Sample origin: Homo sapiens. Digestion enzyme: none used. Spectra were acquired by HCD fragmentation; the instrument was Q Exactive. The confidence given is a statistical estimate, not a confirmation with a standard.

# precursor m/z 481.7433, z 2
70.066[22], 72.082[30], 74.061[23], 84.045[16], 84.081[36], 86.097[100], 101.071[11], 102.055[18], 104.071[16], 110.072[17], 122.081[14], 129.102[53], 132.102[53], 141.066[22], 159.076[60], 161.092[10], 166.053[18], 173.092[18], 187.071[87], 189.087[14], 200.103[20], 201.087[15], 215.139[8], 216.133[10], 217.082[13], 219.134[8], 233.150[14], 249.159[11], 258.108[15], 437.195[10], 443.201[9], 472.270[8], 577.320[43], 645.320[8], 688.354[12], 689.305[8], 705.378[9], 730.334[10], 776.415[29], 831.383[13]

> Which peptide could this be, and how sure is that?
GEAQSKETL
Probability: 0.99

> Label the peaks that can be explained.
86.097,L/I immonium
187.071,b2
159.076,a2
132.102,y1
577.320,y5
84.081,K-NH3 immonium
776.415,y7
74.061,T immonium
200.103,int(AQ)
173.092,int(EA-CO)
102.055,E immonium
84.045,E-H2O immonium
201.087,int(EA)
258.108,b3
233.150,y2
831.383,b8
688.354,y6-NH3
101.071,Q immonium
216.133,int(SK)
730.334,b7
705.378,y6
215.139,y2-H2O